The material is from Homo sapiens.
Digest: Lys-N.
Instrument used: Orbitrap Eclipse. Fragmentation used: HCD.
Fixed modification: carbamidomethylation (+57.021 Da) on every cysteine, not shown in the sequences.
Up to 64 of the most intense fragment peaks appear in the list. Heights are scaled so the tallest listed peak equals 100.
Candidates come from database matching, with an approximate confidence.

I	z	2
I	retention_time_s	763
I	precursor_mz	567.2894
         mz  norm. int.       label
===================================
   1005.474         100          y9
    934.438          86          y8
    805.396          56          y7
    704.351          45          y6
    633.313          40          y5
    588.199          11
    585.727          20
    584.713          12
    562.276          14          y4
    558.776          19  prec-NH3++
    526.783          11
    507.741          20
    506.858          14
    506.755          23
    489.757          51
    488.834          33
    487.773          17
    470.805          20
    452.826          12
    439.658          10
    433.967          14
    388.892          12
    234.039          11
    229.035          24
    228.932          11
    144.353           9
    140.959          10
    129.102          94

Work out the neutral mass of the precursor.
The expression (m/z − 1.00728) × 2 evaluates to 1132.564 Da.

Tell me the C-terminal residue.
C, cysteine.

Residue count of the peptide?
The peptide has 10 residues.

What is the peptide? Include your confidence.
KAETAANRIC
Confidence in the match: very strong

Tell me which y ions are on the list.
y4, y5, y6, y7, y8 and y9.

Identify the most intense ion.
The identity of the m/z 1005.474 peak is y9: the last 9 residues (AETAANRIC), charge 1+.

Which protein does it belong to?
Alpha-actinin-1 (ACTN1, P12814), residues 254 to 263; number of other genes with the same peptide: 2.

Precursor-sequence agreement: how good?
Expected m/z 567.2902; deviation -1.4 ppm.